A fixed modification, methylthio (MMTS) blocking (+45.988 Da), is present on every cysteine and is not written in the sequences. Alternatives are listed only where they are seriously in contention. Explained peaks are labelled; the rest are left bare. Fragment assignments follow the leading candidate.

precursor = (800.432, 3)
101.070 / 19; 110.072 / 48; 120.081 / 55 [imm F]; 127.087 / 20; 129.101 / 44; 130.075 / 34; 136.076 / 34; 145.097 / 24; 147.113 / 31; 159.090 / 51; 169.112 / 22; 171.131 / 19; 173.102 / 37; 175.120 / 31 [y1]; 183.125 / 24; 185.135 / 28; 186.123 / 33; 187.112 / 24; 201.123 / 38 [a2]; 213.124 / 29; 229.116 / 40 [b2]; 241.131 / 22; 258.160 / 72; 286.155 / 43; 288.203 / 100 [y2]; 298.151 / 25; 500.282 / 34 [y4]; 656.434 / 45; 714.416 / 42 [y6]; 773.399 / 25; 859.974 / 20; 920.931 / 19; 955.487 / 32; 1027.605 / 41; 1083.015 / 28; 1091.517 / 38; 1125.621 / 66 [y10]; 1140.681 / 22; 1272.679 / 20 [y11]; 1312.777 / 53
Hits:
1. LDLSDNLLDKFPNSLTLPDLR, 90%
Formula: C107H175N27O35
Bonds covered: 7 of 20
Measured neutral mass: 2398.274 Da
Residues whose order the peaks leave open: L1-D2, L3-K10, P12-L15, T16-L17, P18-D19

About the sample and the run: Species of origin: Gallus gallus. Sample details: strain: specific-pathogen-free White Leghorn; material: spleen; time: 4 days post-infection. Protein cleavage by trypsin. The peptides were measured on Q Exactive.